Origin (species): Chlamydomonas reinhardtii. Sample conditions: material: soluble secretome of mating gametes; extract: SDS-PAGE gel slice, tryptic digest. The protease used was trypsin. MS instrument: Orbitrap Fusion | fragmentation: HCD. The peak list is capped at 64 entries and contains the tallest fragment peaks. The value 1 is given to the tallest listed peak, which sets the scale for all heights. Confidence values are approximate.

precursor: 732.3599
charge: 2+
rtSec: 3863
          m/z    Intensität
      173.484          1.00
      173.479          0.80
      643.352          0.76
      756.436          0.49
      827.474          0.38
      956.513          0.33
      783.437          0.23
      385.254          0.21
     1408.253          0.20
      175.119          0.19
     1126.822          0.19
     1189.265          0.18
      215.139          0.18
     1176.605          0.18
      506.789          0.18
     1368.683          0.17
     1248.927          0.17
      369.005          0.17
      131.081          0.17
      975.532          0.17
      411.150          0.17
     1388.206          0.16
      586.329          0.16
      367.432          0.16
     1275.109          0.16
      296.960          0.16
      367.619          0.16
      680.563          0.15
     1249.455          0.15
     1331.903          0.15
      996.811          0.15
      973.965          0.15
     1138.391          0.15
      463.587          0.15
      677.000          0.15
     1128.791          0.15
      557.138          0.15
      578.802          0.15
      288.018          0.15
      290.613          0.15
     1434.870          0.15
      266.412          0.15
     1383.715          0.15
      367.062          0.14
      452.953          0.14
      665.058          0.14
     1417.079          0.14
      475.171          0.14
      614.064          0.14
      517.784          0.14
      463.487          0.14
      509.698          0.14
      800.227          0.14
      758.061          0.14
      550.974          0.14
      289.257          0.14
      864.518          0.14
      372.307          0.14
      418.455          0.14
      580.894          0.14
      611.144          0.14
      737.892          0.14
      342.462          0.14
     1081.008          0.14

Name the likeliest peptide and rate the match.
SAEGYEAIGGGSPLR
How sure: confident
Other possibilities: none

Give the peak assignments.
175.119 y1 +R | 385.254 y3 +PL | 586.329 y6 +GGS | 643.352 y7 +G | 756.436 y8 +I | 827.474 y9 +A | 956.513 y10 +E | 1176.605 y12 +GY | 131.081 a2

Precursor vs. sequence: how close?
m/z (calc) = 732.3599; error = 0.0 ppm.